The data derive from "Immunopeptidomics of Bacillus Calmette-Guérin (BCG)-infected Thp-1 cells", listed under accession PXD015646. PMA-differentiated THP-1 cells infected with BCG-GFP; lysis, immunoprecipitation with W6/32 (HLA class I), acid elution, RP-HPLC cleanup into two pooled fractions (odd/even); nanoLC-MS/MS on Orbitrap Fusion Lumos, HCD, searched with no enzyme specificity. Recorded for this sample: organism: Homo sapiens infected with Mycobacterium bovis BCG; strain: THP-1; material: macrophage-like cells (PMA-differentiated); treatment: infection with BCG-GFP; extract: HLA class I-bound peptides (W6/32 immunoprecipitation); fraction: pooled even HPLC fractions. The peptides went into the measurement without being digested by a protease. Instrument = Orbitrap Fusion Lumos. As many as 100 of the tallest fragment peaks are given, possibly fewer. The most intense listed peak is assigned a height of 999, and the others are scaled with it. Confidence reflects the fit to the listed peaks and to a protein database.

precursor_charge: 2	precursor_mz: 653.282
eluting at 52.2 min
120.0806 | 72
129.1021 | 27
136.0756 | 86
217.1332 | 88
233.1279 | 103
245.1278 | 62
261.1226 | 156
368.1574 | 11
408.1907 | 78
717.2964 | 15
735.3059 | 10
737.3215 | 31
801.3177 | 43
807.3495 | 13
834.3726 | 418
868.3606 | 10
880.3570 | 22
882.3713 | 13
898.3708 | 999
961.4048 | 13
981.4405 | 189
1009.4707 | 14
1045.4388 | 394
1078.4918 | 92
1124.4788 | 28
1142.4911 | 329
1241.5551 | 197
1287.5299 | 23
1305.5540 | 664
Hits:
1) YPFPM(+15.99)SNRDY	0.99
Theoretical neutral mass: 1304.5496 Da | Bonds covered: 5 of 9 | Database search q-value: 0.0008 | Source protein: Phosphatidylcholine transfer protein (PCTP, Q9UKL6) | Position in protein: 105-114 | Observed mass: 1304.549 Da
Labelled peaks: 898.3708: y_7; 1305.5540: precursor; 834.3726: y_7-CH4SO; 1045.4388: y_8; 1142.4911: y_9; 981.4405: y_8-CH4SO; 261.1226: b_2; 233.1279: a_2; 1078.4918: y_9-CH4SO; 217.1332: int(PF-CO); 136.0756: immonium Y; 408.1907: b_3; 120.0806: immonium F; 245.1278: int(PF); 801.3177: y_6; 737.3215: y_6-CH4SO; 1124.4788: b_9; 880.3570: y_7-H2O; 717.2964: int(PM(+15.99)SNRD)